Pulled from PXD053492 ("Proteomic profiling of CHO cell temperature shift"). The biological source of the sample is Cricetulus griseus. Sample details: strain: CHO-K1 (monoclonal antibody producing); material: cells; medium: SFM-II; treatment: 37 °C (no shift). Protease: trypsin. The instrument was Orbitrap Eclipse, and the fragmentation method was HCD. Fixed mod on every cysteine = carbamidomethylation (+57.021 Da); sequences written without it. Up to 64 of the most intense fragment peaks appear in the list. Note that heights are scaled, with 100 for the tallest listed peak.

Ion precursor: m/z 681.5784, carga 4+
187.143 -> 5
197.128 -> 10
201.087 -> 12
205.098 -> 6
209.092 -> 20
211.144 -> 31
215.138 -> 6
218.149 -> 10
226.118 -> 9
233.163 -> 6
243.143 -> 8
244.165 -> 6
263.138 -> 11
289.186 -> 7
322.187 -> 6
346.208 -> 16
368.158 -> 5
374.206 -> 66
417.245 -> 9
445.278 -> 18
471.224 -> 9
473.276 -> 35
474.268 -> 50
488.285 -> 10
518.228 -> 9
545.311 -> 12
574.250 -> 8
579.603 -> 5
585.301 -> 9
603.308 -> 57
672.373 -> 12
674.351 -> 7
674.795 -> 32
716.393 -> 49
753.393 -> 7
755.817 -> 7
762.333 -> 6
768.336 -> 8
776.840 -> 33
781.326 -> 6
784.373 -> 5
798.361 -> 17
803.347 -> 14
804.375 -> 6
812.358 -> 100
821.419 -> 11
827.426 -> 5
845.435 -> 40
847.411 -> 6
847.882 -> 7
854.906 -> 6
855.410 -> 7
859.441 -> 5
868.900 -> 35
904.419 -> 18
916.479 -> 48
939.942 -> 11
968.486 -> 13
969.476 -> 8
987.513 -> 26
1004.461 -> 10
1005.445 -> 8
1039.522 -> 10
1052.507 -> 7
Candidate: NKSEDSTKDDIDFGALAAEIEGAGAAK
Confidence in the match: 0.99
Also possible: none in contention
Chemical formula: C114H183N31O46
Intensity explained: 61%
Bond coverage: 16 of 26
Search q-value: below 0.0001
Source protein: Eukaryotic translation initiation factor 5B (Eif5b, A0A8C2LV21)
Organism: Cricetulus griseus
Residues whose order the peaks leave open: N1-K2, S3-D5, S6-D9, D10-D12, F13-G14, A26-K27
Interpreted peaks:
812.358	b15++
603.308	y7
474.268	y6
716.393	y8
916.479	y10
845.435	y9
868.900	b16++
776.840	b14++
674.795	b12++
987.513	y11
904.419	b17++
346.208	y4
803.347	b15-H2O++
201.087	int. AE
939.942	b18++
218.149	y2
1004.461	b19++
585.301	y7-H2O
226.118	b2-NH3
518.228	b14+++
417.245	y5
243.143	b2
1005.445	b9
574.250	b5
289.186	y3
205.098	int. FG
827.426	y9-H2O
579.603	b16+++